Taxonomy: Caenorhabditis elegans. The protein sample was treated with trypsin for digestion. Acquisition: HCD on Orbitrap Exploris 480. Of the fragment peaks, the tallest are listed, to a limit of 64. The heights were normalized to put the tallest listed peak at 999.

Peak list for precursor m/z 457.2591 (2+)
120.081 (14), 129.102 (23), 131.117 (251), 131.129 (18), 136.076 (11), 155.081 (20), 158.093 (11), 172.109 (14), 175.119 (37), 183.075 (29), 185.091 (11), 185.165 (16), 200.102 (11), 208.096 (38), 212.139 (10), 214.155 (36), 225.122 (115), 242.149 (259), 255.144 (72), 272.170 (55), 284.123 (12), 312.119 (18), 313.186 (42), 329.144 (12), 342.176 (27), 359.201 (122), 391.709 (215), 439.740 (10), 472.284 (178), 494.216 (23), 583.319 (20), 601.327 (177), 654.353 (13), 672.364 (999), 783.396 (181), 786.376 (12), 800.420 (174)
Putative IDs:
#1 IQAELSPR	0.99
Theoretical neutral mass: 912.5029 Da | Precursor mass error: +0.8 ppm | Matched intensity: 85% | Precursor neutral mass: 912.504 Da | Residues whose order the peaks leave open: none
Peaks accounted for: 175.119 is y1 +R, 272.170 is y2 +P, 359.201 is y3 +S, 472.284 is y4 +L, 601.327 is y5 +E, 672.364 is y6 +A, 800.420 is y7 +Q, 242.149 is b2 +IQ, 313.186 is b3 +A, 158.093 is y1-NH3, 255.144 is y2-NH3, 342.176 is y3-NH3, 583.319 is y5-H2O, 654.353 is y6-H2O, 783.396 is y7-NH3, 391.709 is y7-H2O 2+, 225.122 is b2-NH3, 214.155 is a2, 172.109 is int(QA-CO), 185.091 is int(SP), 200.102 is int(QA), 329.144 is int(QAE)